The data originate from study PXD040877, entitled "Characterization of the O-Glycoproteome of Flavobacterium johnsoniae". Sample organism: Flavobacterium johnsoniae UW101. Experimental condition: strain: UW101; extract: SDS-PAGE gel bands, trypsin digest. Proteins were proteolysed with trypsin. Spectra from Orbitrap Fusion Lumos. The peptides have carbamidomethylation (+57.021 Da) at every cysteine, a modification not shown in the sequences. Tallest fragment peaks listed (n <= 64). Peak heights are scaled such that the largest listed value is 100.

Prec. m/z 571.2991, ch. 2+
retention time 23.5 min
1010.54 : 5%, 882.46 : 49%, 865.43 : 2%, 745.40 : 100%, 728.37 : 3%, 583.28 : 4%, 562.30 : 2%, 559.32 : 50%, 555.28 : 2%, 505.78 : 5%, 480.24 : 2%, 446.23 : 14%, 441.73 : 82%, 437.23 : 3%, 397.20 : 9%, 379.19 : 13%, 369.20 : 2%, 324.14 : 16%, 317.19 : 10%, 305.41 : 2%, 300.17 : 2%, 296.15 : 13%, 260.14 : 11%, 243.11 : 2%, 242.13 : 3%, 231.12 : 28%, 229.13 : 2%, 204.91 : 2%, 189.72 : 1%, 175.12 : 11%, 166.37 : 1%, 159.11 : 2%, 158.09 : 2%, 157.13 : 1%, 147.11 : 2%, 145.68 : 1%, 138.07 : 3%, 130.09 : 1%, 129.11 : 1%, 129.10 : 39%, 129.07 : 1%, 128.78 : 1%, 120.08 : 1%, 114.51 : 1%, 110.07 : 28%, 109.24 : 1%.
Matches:
#1 MKHWIEAAR (secure, 99%)
PTMs: none | Protein: 1,4-dihydroxy-2-naphthoate octaprenyltransferase (menA, A5FG71) | Location: 1-9 | Precursor neutral mass: 1140.584 Da
Labelled peaks:
745.40: y6
441.73: y7^2+
559.32: y5
882.46: y7
110.07: H immonium
324.14: HW internal
446.23: y4
296.15: HW-CO internal
379.19: b3-H2O
175.12: y1
260.14: b2
317.19: y3
397.20: b3
1010.54: y8
505.78: y8^2+
583.28: b4
728.37: y6-NH3
242.13: b2-H2O
437.23: HWI internal
865.43: y7-NH3
229.13: y2-NH3
555.28: a4
300.17: y3-NH3
243.11: b2-NH3
562.30: precursor-H2O^2+
369.20: a3
158.09: y1-NH3